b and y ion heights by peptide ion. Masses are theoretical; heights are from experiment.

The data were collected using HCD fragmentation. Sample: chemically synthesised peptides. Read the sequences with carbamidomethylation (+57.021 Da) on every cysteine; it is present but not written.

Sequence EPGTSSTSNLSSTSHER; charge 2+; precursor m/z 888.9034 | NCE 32
175.119/18.5 <y1>
227.103/2.8 <b2>
304.162/16.1 <y2>
385.172/3.9 <b4>
441.220/16.4 <y3>
528.253/25.4 <y4>
559.265/2.9 <y10^2>
609.789/3.0 <y11^2>
629.300/19.0 <y5>
653.305/5.3 <y12^2>
696.821/8.1 <y13^2>
716.332/42.4 <y6>
747.345/4.4 <y14^2>
775.856/10.0 <y15^2>
803.364/100.0 <y7>
824.382/29.9 <y16^2>
916.448/38.0 <y8>
1030.491/45.7 <y9>
1117.523/78.4 <y10>
1218.571/57.7 <y11>
1305.603/63.1 <y12>
1392.635/50.8 <y13>
1493.683/4.4 <y14>
1550.704/15.9 <y15>

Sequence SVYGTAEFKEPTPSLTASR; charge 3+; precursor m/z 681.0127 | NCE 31
175.119/10.8 <y1>
187.108/48.1 <b2>
262.151/3.0 <y2>
333.188/8.2 <y3>
350.171/5.9 <b3>
366.206/64.5 <y7^2>
407.193/2.8 <b4>
416.730/1.4 <y8^2>
434.236/24.0 <y4>
465.256/4.0 <y9^2>
508.240/1.5 <b5>
529.777/1.1 <y10^2>
547.320/19.0 <y5>
579.277/1.3 <b6>
593.825/8.0 <y11^2>
605.293/8.0 <b11^2>
634.352/29.2 <y6>
667.359/10.2 <y12^2>
708.320/1.9 <b7>
731.405/98.7 <y7>
731.880/5.2 <y13^2>
767.399/10.9 <y14^2>
804.401/0.9 <b15^2>
817.923/9.0 <y15^2>
832.452/8.8 <y8>
846.434/27.9 <y16^2>
855.388/1.6 <b8>
927.965/47.4 <y17^2>
929.505/100.0 <y9>
977.499/1.5 <y18^2>
983.483/1.5 <b9>
1058.548/30.9 <y10>
1112.526/6.9 <b10>
1186.643/10.5 <y11>
1310.626/2.9 <b12>
1333.711/5.4 <y12>
1462.754/1.7 <y13>

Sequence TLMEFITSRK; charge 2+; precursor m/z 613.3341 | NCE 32
147.113/9.3 <y1>
215.139/83.4 <b2>
303.214/2.8 <y2>
346.180/12.9 <b3>
376.227/7.8 <y6^2>
390.246/9.8 <y3>
440.748/8.5 <y7^2>
475.222/11.0 <b4>
491.294/44.8 <y4>
506.268/50.1 <y8^2>
540.281/1.1 <b9^2>
562.810/13.3 <y9^2>
604.378/45.2 <y5>
622.291/3.8 <b5>
751.446/78.5 <y6>
880.489/75.5 <y7>
1011.529/100.0 <y8>
1079.555/3.0 <b9>
1124.613/1.1 <y9>

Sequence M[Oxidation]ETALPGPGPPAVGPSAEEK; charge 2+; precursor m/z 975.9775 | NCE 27
147.113/0.7 <y1>
276.155/1.0 <y2>
277.085/6.8 <b2>
378.133/5.5 <b3>
405.198/0.7 <y3>
449.170/20.5 <b4>
476.235/0.4 <y4>
541.280/1.4 <y11^2>
562.254/20.4 <b5>
563.267/1.0 <y5>
618.317/3.7 <y13^2>
646.828/1.2 <y14^2>
659.307/0.5 <b6>
660.320/2.8 <y6>
695.354/35.5 <y15^2>
716.328/1.7 <b7>
717.341/9.9 <y7>
751.896/7.6 <y16^2>
816.410/3.8 <y8>
837.938/0.4 <y18^2>
870.403/1.5 <b9>
887.447/0.7 <y9>
967.455/1.2 <b10>
984.500/1.6 <y10>
1081.552/7.2 <y11>
1135.545/0.5 <b12>
1138.574/1.5 <y12>
1234.614/2.1 <b13>
1235.627/11.7 <y13>
1291.635/0.6 <b14>
1292.648/5.3 <y14>
1389.701/100.0 <y15>
1502.785/3.6 <y16>
1573.822/1.4 <y17>
1674.870/0.4 <y18>
1675.800/0.3 <b18>

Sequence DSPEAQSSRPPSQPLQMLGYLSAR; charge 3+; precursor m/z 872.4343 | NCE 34
175.119/23.7 <y1>
203.066/4.7 <b2>
246.156/4.5 <y2>
300.119/2.6 <b3>
333.188/13.0 <y3>
429.162/17.1 <b4>
446.272/12.0 <y4>
500.199/11.2 <b5>
609.336/12.7 <y5>
624.842/6.2 <y11^2>
628.257/4.0 <b6>
666.357/78.7 <y6>
779.441/52.8 <y7>
829.440/34.8 <y15^2>
853.411/2.7 <b16^2>
907.491/12.1 <y16^2>
910.482/53.6 <y8>
951.007/31.8 <y17^2>
958.422/18.6 <b9>
994.523/91.0 <y18^2>
1038.540/51.1 <y9>
1058.552/74.2 <y19^2>
1094.071/100.0 <y20^2>
1151.624/13.5 <y10>
1158.592/31.9 <y21^2>
1185.573/2.1 <b22^2>
1207.118/17.5 <y22^2>
1248.677/48.5 <y11>
1367.619/13.5 <b13>
1376.735/3.1 <y12>
1463.767/3.7 <y13>
1560.820/3.7 <y14>
1657.873/12.0 <y15>

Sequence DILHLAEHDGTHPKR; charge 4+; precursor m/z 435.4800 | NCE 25
175.119/6.8 <y1>
200.637/28.9 <y3^2>
229.118/21.4 <b2>
240.134/0.3 <b4^2>
269.166/2.8 <y4^2>
296.676/0.3 <b5^2>
303.214/2.5 <y2>
310.500/0.1 <b8^3>
316.498/9.9 <y8^3>
319.690/0.8 <y5^2>
332.195/0.4 <b6^2>
342.202/1.3 <b3>
348.201/15.9 <y6^2>
359.513/1.0 <y9^3>
383.192/5.7 <y10^3>
396.716/1.2 <b7^2>
400.267/19.4 <y3>
405.714/15.9 <y7^2>
420.886/16.4 <y11^3>
447.218/2.8 <b12^3>
465.246/3.5 <b8^2>
466.573/88.7 <y12^3>
474.244/13.5 <y8^2>
479.261/3.3 <b4>
504.267/100.0 <y13^3>
522.267/1.0 <b14^3>
522.759/2.1 <b9^2>
537.326/2.2 <y4>
538.765/5.1 <y9^2>
541.962/1.3 <y14^3>
551.270/0.5 <b10^2>
574.284/18.0 <y10^2>
592.345/1.8 <b5>
601.794/1.4 <b11^2>
630.826/29.9 <y11^2>
638.373/0.4 <y5>
663.382/2.0 <b6>
670.323/2.3 <b12^2>
695.395/2.2 <y6>
699.355/1.2 <y12^2>
792.425/2.6 <b7>
810.422/1.5 <y7>
812.439/0.1 <y14^2>
947.481/0.3 <y8>
1044.511/0.1 <b9>
1076.523/0.1 <y9>
1202.580/0.5 <b11>

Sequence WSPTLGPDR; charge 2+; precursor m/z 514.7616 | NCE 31
175.119/25.2 <y1>
274.119/17.5 <b2>
378.206/99.2 <y7^2>
387.199/10.4 <y3>
421.722/2.9 <y8^2>
444.220/42.3 <y4>
557.304/40.2 <y5>
658.352/28.6 <y6>
755.405/100.0 <y7>
842.437/18.0 <y8>

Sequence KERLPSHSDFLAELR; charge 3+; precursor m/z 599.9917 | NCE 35
175.119/60.0 <y1>
258.145/3.1 <b2>
288.203/100.0 <y2>
312.695/3.4 <b5^2>
414.246/13.4 <b3>
417.246/14.7 <y3>
424.741/85.4 <b7^2>
468.257/30.6 <b8^2>
488.283/68.0 <y4>
525.770/91.6 <b9^2>
527.330/12.8 <b4>
544.280/14.3 <y9^2>
599.304/39.9 <b10^2>
601.367/65.7 <y5>
636.323/4.6 <y11^2>
655.846/20.3 <b11^2>
691.365/11.9 <b12^2>
711.415/15.0 <b6>
748.435/81.0 <y6>
755.886/11.8 <b13^2>
770.915/7.3 <y13^2>
835.436/18.3 <y14^2>
848.474/8.1 <b7>
863.462/55.3 <y7>
950.494/96.0 <y8>
1050.533/5.1 <b9>
1174.585/3.0 <y10>

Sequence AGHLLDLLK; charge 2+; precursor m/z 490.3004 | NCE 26
129.066/1.5 <b2>
147.113/29.4 <y1>
260.197/8.7 <y2>
266.125/36.2 <b3>
304.164/0.2 <b6^2>
360.706/1.3 <b7^2>
373.281/17.3 <y3>
379.209/14.7 <b4>
426.271/100.0 <y7^2>
454.782/31.3 <y8^2>
488.308/8.1 <y4>
492.293/7.8 <b5>
601.392/27.5 <y5>
607.320/19.6 <b6>
714.476/36.7 <y6>
720.404/27.2 <b7>
833.488/14.1 <b8>
851.535/3.1 <y7>
908.556/1.1 <y8>

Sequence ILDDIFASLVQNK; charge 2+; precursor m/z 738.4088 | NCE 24
147.113/3.2 <y1>
227.175/43.0 <b2>
261.156/15.5 <y2>
342.202/19.2 <b3>
389.214/24.6 <y3>
453.756/0.5 <y8^2>
457.229/69.5 <b4>
488.283/23.9 <y4>
510.298/0.2 <y9^2>
567.811/0.2 <y10^2>
570.313/25.9 <b5>
601.367/13.0 <y5>
625.325/1.0 <y11^2>
681.867/3.7 <y12^2>
688.399/41.8 <y6>
717.382/9.9 <b6>
759.436/50.4 <y7>
788.419/7.2 <b7>
875.451/3.9 <b8>
906.504/100.0 <y8>
988.535/3.4 <b9>
1019.588/12.2 <y9>
1087.603/3.8 <b10>
1134.615/12.0 <y10>
1215.662/1.1 <b11>
1249.642/51.3 <y11>
1329.705/0.5 <b12>
1362.726/5.6 <y12>

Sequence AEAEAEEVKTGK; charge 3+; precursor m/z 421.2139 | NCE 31
147.113/6.9 <y1>
201.087/100.0 <b2>
204.134/7.7 <y2>
266.676/2.2 <y5^2>
272.124/11.9 <b3>
305.182/20.3 <y3>
331.198/2.4 <y6^2>
395.719/6.3 <y7^2>
401.167/3.9 <b4>
431.237/33.1 <y8^2>
433.277/18.9 <y4>
495.759/13.3 <y9^2>
531.277/27.8 <y10^2>
532.345/13.9 <y5>
595.799/4.3 <y11^2>
661.388/27.0 <y6>
790.430/19.6 <y7>
861.468/37.2 <y8>

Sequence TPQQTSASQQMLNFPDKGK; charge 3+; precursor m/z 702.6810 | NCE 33
147.113/18.0 <y1>
199.108/15.7 <b2>
204.134/18.2 <y2>
327.166/4.0 <b3>
332.229/30.8 <y3>
447.256/3.3 <y4>
455.225/18.8 <b4>
459.756/2.6 <y8^2>
544.309/100.0 <y5>
556.273/15.1 <b5>
643.305/8.8 <b6>
653.335/2.9 <y11^2>
691.377/43.5 <y6>
696.851/3.5 <y12^2>
714.342/29.4 <b7>
775.885/3.3 <y14^2>
801.374/15.6 <b8>
805.420/62.7 <y7>
826.409/15.6 <y15^2>
890.438/8.9 <y16^2>
918.504/47.9 <y8>
929.432/15.0 <b9>
954.468/7.8 <y17^2>
1002.994/3.0 <y18^2>
1049.545/30.2 <y9>
1057.491/20.1 <b10>
1177.603/8.0 <y10>
1188.531/3.3 <b11>

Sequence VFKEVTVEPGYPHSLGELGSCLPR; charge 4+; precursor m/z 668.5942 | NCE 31
175.119/10.0 <y1>
247.144/7.8 <b2>
272.172/26.3 <y2>
273.147/5.9 <y4^2>
316.663/5.8 <y5^2>
345.174/4.7 <y6^2>
352.703/2.9 <b6^2>
375.239/4.7 <b3>
385.256/16.3 <y3>
401.716/6.7 <y7^2>
402.237/5.4 <b7^2>
466.758/5.1 <b8^2>
504.282/13.4 <b4>
524.268/3.6 <b14^3>
545.286/22.9 <y4>
580.623/24.5 <y16^3>
603.350/13.2 <b5>
632.318/22.3 <y5>
663.335/18.4 <y12^2>
689.340/64.9 <y6>
690.342/31.0 <y19^3>
704.398/28.9 <b6>
711.862/39.3 <y13^2>
793.393/3.6 <y14^2>
802.424/13.6 <y7>
803.466/20.4 <b7>
821.904/7.0 <y15^2>
870.430/100.0 <y16^2>
931.467/3.2 <y8>
932.509/9.3 <b8>
934.952/3.3 <y17^2>
935.473/9.7 <b17^2>
988.488/15.3 <y9>
1101.572/7.3 <y10>
1188.604/10.6 <y11>
1325.663/2.6 <y12>
1422.716/4.2 <y13>

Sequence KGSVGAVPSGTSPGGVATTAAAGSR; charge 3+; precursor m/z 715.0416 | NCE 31
175.119/5.5 <y1>
186.124/1.7 <b2>
262.151/2.7 <y2>
273.156/1.9 <b3>
317.169/1.0 <y7^2>
319.172/14.6 <y3>
348.706/1.6 <b8^2>
372.224/3.4 <b4>
390.210/17.4 <y4>
403.212/0.6 <y9^2>
420.732/0.7 <b10^2>
429.246/2.4 <b5>
461.247/31.2 <y5>
471.256/6.2 <b11^2>
500.283/14.5 <b6>
514.772/1.7 <b12^2>
532.284/35.2 <y6>
558.294/93.2 <y13^2>
591.809/3.6 <b14^2>
599.351/100.0 <b7>
601.810/11.0 <y14^2>
620.320/9.7 <b15^2>
633.331/42.3 <y7>
652.334/2.0 <y15^2>
669.854/4.9 <b16^2>
705.373/2.9 <b17^2>
724.360/0.8 <y17^2>
734.379/63.7 <y8>
755.897/2.0 <b18^2>
772.887/11.4 <y18^2>
783.436/7.3 <b9>
805.416/93.2 <y9>
806.420/33.7 <b19^2>
840.457/9.3 <b10>
904.485/10.3 <y10>
941.487/14.8 <b23^2>
941.505/14.8 <b11>
961.506/11.6 <y11>
1018.528/18.9 <y12>
1028.537/47.9 <b12>
1115.580/37.6 <y13>
1182.611/1.8 <b14>
1202.612/3.5 <y14>
1239.633/8.3 <b15>
1338.701/2.9 <b16>
1409.738/1.2 <b17>